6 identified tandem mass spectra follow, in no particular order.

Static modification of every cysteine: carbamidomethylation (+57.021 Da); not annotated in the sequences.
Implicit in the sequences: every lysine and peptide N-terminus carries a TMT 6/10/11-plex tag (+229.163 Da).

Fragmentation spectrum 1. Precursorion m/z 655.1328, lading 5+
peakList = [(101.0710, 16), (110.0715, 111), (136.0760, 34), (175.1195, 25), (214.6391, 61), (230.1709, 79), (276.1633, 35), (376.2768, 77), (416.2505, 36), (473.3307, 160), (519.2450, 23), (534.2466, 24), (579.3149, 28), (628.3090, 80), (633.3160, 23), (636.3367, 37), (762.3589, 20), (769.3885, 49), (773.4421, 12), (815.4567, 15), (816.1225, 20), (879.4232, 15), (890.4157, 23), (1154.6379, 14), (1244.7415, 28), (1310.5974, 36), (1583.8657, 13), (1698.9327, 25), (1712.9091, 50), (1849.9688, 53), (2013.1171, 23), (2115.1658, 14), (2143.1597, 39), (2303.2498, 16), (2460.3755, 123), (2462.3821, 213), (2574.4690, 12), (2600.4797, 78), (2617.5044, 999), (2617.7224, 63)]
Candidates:
#1 CEHLLASAKDEHLQQYQEVCAQR	90%
Calculated mass: 3270.6280 Da
Intensity explained: 22%
Order not fixed by the main ion series: C1-E2, H3-L4, L5-D10, L13-Y16, C20-Q22
Explained peaks:
110.0715 Imm-H
628.3090 a3
230.1709 cleaved tag
1849.9688 b12
1712.9091 b11
769.3885 b4
136.0760 Imm-Y
175.1195 y1
534.2466 y4
519.2450 b2
890.4157 y7
633.3160 y5
762.3589 y6
101.0710 Imm-Q
1583.8657 b10

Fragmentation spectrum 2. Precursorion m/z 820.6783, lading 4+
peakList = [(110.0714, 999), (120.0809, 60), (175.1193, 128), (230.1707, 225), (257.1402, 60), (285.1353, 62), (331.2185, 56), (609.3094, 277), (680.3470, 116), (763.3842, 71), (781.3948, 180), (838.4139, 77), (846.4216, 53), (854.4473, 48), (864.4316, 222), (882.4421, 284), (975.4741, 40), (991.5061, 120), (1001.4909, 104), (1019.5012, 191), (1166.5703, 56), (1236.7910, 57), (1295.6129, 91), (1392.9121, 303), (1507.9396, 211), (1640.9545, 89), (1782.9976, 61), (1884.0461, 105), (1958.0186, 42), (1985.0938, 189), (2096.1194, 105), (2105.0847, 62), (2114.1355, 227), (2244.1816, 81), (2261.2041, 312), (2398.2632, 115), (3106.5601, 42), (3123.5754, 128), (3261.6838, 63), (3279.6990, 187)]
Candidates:
#1 TYDATTHFETTCDDIKNIYKR	99%
Calculated mass: 3278.6850 Da
Intensity explained: 89%
Order not fixed by the main ion series: Y2-D3, C12-D13, I15-K20
Explained peaks:
110.0714 Imm-H
2261.2041 y14
1392.9121 y7
882.4421 b6
609.3094 b3
2114.1355 y13
230.1707 cleaved tag
864.4316 b6-H2O
1507.9396 y8
1019.5012 b7
1985.0938 y12
3279.6990 p
781.3948 b5
175.1193 y1
991.5061 a7
680.3470 b4
2398.2632 y15
1884.0461 y11
2096.1194 y13-H2O
1001.4909 b7-H2O
1295.6129 b9
2244.1816 y14-NH3
763.3842 b5-H2O
285.1353 int HF
1782.9976 y10
257.1402 int HF-CO
120.0809 Imm-F
331.2185 b1
1166.5703 b8
854.4473 a6

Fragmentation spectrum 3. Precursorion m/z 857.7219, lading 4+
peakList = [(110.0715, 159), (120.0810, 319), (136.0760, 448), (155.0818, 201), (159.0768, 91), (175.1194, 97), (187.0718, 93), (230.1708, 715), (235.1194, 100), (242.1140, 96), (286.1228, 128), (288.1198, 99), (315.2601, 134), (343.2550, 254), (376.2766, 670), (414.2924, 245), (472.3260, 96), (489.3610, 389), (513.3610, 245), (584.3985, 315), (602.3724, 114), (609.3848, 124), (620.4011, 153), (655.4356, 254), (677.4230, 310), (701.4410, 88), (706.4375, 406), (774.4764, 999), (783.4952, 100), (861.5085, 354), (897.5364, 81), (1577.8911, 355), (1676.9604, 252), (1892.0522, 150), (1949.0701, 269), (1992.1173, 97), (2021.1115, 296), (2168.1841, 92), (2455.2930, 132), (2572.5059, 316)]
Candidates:
#1 IAVAAQNCYKVTNGAFTGEISPGMIK	99%
Calculated mass: 3426.8612 Da
Intensity explained: 78%
Order not fixed by the main ion series: C8-K10, T12-N13, A15-I20
Explained peaks:
774.4764 y5
230.1708 cleaved tag
376.2766 y1
136.0760 Imm-Y
489.3610 y2
1577.8911 b10
861.5085 y6
120.0810 Imm-F
584.3985 b4
677.4230 y4
1949.0701 b14
343.2550 b1
655.4356 b5
1676.9604 b11
513.3610 b3
414.2924 b2
155.0818 int PG
620.4011 y3
1892.0522 b13
315.2601 a1
286.1228 int PGM
783.4952 b6
288.1198 int TGE
242.1140 int SPG
187.0718 int GE
159.0768 int TG
897.5364 b7

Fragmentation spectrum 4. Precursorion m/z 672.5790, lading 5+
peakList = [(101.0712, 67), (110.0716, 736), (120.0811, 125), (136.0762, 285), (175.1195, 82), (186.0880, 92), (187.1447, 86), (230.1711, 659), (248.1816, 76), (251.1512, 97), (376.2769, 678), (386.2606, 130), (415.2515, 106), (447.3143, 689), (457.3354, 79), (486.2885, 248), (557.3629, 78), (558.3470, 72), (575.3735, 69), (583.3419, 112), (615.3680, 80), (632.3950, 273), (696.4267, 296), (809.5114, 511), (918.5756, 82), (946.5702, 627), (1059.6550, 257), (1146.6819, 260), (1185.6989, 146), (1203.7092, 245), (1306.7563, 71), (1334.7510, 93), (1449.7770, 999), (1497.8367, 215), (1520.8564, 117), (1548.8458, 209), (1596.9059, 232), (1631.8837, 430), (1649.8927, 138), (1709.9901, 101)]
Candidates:
#1 NAAPILHLSGMDVTIVKTDYEGQAK	99%
Calculated mass: 3357.8575 Da
Intensity explained: 95%
Order not fixed by the main ion series: N1-A2, K17-E21
Explained peaks:
1449.7770 b12
110.0716 Imm-H
447.3143 y2
376.2769 y1
230.1711 cleaved tag
946.5702 b7
809.5114 b6
1631.8837 b14-H2O
696.4267 b5
136.0762 Imm-Y
632.3950 y4
1146.6819 b9
1059.6550 b8
486.2885 b3
1203.7092 b10
1596.9059 y10
1497.8367 y9
1548.8458 b13
1185.6989 b10-H2O
1649.8927 b14
1520.8564 a13
583.3419 b4
415.2515 b2
1709.9901 y11
251.1512 int LH
1334.7510 b11
186.0880 int GQ
918.5756 a7
615.3680 y4-NH3
457.3354 int VK
557.3629 y3-H2O
558.3470 y3-NH3
1306.7563 a11
575.3735 y3
101.0712 Imm-Q

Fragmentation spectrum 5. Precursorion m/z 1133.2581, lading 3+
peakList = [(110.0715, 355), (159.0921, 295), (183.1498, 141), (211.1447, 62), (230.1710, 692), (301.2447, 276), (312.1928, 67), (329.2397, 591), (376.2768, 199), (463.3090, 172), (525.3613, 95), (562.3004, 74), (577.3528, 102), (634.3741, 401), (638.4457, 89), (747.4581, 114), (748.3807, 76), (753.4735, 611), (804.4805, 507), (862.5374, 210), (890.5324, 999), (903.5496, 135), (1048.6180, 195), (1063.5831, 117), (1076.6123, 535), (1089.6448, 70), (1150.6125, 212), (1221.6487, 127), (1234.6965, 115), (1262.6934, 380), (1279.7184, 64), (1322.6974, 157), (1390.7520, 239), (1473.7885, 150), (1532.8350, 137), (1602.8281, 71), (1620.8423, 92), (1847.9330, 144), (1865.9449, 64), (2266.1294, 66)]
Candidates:
#1 VPVLDHWWQTETGSPITASCVGLGNSK	99%
Calculated mass: 3396.7542 Da
Intensity explained: 98%
Order not fixed by the main ion series: P2-V3, T10-E11, T12-S14, P15-I16
Explained peaks:
890.5324 b6
230.1710 cleaved tag
753.4735 b5
329.2397 b1
1076.6123 b7
804.4805 y6
634.3741 y4
1262.6934 b8
110.0715 Imm-H
159.0921 Imm-W
301.2447 a1
1390.7520 b9
1150.6125 y9
862.5374 a6
376.2768 y1
1048.6180 a7
463.3090 y2
1322.6974 y11
1473.7885 b10-H2O
1847.9330 b14-H2O
183.1498 int PI-CO
1532.8350 y13
903.5496 y7
1221.6487 y10
1063.5831 y8
1234.6965 a8
747.4581 y5
577.3528 y3
525.3613 b3
1620.8423 b11
638.4457 b4
748.3807 int PVLDHW
562.3004 int PVLDH
1602.8281 b11-H2O
312.1928 int PIT
1865.9449 b14
211.1447 int PI

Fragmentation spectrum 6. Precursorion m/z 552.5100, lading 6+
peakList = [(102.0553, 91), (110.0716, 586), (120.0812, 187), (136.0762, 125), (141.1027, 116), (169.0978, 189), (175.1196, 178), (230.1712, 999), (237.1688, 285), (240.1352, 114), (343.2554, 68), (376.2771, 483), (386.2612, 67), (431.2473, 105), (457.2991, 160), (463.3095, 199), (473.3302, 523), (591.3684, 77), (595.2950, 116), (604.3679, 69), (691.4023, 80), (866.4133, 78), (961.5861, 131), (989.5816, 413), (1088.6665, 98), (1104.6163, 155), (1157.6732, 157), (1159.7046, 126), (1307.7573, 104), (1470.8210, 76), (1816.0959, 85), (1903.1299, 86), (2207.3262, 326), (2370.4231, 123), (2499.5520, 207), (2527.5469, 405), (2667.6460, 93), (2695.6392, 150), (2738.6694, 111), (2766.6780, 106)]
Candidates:
#1 NSSNKPAVTTKSPAVKPAAAPK	90%
Calculated mass: 3309.0158 Da
Intensity explained: 57%
Order not fixed by the main ion series: N1-S2, S3-K5, P6-A7, V8-K11, P13-K16, P17-A18
Explained peaks:
230.1712 cleaved tag
473.3302 y2
376.2771 y1
989.5816 b5
2527.5469 b16
237.1688 y2 2+
2499.5520 a16
1157.6732 b7
2695.6392 b18
961.5861 a5
240.1352 int PAA
2738.6694 a19
2766.6780 b19
431.2473 b2
2667.6460 a18
1903.1299 b12
1816.0959 b11

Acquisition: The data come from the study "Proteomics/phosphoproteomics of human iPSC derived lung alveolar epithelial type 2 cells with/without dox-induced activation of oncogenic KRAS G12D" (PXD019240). The analysed material came from Homo sapiens. Human iPSC-derived alveolar epithelial type 2 cells (iAEC2s) engineered with a doxycycline-inducible oncogenic KRAS G12D cassette were used to model the earliest events of lung adenocarcinoma initiation. Dox-exposed and vehicle-exposed cells were compared by TMT-labelled deep proteomics and phosphoproteomics; all eight samples were pooled in one TMT set, so every run holds both conditions. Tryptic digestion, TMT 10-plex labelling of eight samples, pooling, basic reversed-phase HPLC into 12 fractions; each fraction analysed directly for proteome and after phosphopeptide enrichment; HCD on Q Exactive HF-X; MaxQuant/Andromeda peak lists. Digested with trypsin. MS/MS acquired on Q Exactive HF-X. Fragment peaks have been charge-reduced to 1+ wherever their charge could be determined.